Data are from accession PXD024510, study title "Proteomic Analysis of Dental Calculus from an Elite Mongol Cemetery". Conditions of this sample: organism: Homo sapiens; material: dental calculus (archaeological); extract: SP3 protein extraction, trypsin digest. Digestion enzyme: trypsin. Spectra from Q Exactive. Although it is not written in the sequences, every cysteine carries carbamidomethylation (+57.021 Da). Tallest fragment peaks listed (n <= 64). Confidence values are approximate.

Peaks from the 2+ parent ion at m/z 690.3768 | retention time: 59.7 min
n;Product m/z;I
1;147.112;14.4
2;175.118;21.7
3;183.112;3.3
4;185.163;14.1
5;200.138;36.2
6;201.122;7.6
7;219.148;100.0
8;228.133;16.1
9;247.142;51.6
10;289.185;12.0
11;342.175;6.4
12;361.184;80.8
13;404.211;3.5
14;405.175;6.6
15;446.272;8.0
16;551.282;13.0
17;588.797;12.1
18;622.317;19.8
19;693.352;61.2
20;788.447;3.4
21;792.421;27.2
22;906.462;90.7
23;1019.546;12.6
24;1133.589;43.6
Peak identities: 147.112 y1; 289.185 y3; 404.211 y4; 551.282 y5; 622.317 y6; 693.352 y7; 792.421 y8; 906.462 y9; 1019.546 y10; 1133.589 y11; 247.142 b2; 361.184 b3; 200.138 y2-18; 201.122 y2-17; 219.148 a2; 228.133 internal-NI; 342.175 internal-NIN; 405.175 internal-AAFD
Sequence: FVNINVAAFDAAK 90%
Modified residues: none; Elemental formula: C64H98N16O18; Explained intensity: 91%; Bond coverage: 10 of 12; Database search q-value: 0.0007